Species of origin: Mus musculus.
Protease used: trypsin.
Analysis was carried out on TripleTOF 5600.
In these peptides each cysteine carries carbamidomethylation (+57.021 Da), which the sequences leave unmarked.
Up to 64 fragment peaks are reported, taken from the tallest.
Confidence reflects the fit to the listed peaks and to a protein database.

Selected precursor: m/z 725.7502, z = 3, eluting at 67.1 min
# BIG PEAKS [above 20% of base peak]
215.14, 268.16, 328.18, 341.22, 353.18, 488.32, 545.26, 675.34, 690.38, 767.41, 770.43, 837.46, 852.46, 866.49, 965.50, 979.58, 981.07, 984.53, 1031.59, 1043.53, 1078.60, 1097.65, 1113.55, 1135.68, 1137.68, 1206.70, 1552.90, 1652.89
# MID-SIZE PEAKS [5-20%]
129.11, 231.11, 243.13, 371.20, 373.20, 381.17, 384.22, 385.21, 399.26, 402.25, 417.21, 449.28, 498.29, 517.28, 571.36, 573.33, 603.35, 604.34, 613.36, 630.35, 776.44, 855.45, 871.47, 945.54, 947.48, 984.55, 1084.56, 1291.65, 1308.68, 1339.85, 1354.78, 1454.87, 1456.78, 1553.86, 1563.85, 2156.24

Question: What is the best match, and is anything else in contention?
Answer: LTALGRPQFLLQFSDVLTR
Confidence: near certain, 99%

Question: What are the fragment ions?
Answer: 837.46 = y7, 981.07 = y17++, 690.38 = y6, 965.50 = y8, 1078.60 = y9, 1097.65 = b10, 215.14 = b2, 488.32 = y4, 1031.59 = y18++, 268.16 = b3-H2O, 1563.85 = y13, 984.55 = b9, 947.48 = y8-H2O, 603.35 = y5, 945.54 = y16++, 399.26 = b4

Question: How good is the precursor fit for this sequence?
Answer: m/z calculated: 725.7477. Resulting error: +3.5 ppm.

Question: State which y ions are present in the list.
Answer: y4, y5, y6, y7, y8, y9, y13, y16, y17 and y18.